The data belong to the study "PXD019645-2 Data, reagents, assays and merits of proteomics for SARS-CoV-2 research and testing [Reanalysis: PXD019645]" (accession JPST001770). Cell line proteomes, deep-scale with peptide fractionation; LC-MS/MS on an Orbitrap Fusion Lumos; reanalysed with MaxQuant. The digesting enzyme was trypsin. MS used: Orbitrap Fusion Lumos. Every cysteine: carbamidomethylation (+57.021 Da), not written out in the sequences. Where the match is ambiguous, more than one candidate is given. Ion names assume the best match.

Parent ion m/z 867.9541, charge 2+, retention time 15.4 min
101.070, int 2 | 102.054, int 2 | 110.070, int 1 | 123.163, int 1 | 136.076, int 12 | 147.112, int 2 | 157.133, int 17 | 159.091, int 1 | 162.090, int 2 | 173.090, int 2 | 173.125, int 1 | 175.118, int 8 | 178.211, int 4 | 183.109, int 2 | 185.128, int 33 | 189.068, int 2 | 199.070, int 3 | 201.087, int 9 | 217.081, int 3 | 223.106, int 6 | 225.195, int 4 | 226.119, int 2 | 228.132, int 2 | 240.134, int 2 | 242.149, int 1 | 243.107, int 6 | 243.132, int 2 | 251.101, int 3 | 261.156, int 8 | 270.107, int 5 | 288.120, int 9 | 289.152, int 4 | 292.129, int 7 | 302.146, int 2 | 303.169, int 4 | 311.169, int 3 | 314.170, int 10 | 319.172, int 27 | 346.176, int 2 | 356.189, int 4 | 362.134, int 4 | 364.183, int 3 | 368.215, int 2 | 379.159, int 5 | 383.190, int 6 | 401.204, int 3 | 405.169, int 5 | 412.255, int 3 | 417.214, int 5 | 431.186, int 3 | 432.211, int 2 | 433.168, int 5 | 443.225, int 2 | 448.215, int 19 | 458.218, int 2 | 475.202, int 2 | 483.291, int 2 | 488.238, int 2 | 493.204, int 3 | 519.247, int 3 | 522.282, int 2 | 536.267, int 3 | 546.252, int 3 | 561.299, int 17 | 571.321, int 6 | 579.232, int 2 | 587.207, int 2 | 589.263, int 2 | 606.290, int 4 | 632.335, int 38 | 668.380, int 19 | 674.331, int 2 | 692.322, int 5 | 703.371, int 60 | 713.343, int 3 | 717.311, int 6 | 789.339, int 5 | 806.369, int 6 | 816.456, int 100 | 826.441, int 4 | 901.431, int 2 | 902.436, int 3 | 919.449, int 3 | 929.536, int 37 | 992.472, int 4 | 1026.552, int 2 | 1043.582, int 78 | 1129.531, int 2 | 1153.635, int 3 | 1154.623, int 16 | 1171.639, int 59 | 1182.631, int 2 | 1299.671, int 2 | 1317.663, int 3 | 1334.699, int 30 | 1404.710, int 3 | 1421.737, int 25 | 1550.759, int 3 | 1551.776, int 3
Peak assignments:
175.12	y1
319.17	y3
448.22	y4
561.30	y5
632.34	y6
703.37	y7
816.46	y8
929.54	y9
1043.58	y10
1171.64	y11
1334.70	y12
1421.74	y13
185.13	b2
314.17	b3
401.20	b4
692.32	b6
806.37	b7
919.45	b8
302.15	y3-NH3
431.19	y4-NH3
1026.55	y10-NH3
1153.64	y11-H2O
1154.62	y11-NH3
1404.71	y13-NH3
383.19	b4-H2O
546.25	b5-H2O
789.34	b7-NH3
901.43	b8-H2O
157.13	a2
173.09	int AE-CO
199.07	int ES-H2O
201.09	int AE
217.08	int ES
223.11	int SY-CO
228.13	int NI
243.11	int QN
243.13	int IE
251.10	int SY
270.11	int AES-H2O
288.12	int AES
292.13	int YQ
356.19	int QNI
379.16	int SYQ
412.26	int NILA
493.20	int SYQN
101.07	imm(Q)
102.05	imm(E)
136.08	imm(Y)
Top hit: IAESYQNILAAIEGSR - 0.99
Elemental formula: C75H123N21O26
Calculated mass: 1733.8948 Da
Bonds covered: 13 of 15
Precursor neutral mass: 1733.894 Da
Order not shown by the fragments: I1-A2, G14-S15